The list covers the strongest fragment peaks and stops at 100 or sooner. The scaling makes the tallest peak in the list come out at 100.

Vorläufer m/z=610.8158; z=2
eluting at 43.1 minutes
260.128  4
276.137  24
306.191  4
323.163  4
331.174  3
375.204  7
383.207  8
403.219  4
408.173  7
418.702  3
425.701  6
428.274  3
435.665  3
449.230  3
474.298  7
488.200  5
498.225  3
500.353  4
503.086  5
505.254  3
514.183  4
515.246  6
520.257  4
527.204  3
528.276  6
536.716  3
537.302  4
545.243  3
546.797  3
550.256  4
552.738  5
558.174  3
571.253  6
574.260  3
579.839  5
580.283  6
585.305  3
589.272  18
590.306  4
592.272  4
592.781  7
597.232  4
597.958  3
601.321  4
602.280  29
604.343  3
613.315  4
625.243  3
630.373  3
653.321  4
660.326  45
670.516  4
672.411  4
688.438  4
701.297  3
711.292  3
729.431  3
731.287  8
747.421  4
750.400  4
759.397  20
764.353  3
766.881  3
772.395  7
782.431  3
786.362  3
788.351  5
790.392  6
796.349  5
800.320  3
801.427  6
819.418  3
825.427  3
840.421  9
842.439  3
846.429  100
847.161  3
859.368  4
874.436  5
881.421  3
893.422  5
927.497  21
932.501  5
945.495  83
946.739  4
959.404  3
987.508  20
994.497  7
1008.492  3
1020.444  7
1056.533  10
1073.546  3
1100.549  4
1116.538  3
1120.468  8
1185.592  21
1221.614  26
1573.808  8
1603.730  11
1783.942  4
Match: FQVSVAADGAQK
Certainty: fairly confident
Elemental formula: C53H85N15O18
Matched intensity: 40%
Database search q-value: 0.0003
Protein: Serine/threonine-protein kinase WNK1 (WNK1, Q9H4A3)
Species: Homo sapiens
Measured neutral mass: 1219.617 Da
Fragment annotation:
ion	m/z
y9	846.429
y10	945.495
y7	660.326
b2	276.137
y10-18	927.497
y8	759.397
y11-17	1056.533
b3	375.204
y11-18^2	528.276
y11	1073.546

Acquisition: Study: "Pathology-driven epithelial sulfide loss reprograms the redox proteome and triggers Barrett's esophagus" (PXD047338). Organism(s): Homo sapiens. The protease here was trypsin. For these measurements the instrument was timsTOF Pro 2.